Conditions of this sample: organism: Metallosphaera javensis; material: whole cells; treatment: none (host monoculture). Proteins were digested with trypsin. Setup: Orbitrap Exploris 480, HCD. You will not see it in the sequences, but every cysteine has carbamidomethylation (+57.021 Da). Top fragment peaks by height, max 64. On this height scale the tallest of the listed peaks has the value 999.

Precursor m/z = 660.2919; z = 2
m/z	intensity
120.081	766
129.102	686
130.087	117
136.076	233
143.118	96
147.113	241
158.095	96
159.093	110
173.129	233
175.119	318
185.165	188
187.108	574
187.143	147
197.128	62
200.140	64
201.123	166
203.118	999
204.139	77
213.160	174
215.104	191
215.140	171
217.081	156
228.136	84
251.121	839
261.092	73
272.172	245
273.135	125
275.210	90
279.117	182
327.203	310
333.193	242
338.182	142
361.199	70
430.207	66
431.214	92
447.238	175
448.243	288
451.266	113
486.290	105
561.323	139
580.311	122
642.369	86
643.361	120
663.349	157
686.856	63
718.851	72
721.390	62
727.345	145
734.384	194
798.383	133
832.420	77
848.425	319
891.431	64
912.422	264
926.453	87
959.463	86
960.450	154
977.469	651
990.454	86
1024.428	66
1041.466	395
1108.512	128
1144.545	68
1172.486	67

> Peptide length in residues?
10 residues in total.

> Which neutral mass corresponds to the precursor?
Computed: 1318.569 Da. Method: (m/z − 1.00728) × 2.

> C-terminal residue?
The residue is arginine (R).

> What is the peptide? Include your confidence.
#1 FMENAM[Oxidation]EIYR	99%

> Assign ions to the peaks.
* 120.081 = immonium F
* 136.076 = immonium Y
* 158.095 = y1-NH3
* 175.119 = y1
* 251.121 = a2
* 279.117 = b2
* 338.182 = y2
* 451.266 = y3
* 580.311 = y4
* 663.349 = y5-CH4SO
* 727.345 = y5
* 734.384 = y6-CH4SO
* 798.383 = y6
* 848.425 = y7-CH4SO
* 912.422 = y7
* 977.469 = y8-CH4SO
* 1041.466 = y8
* 1108.512 = y9-CH4SO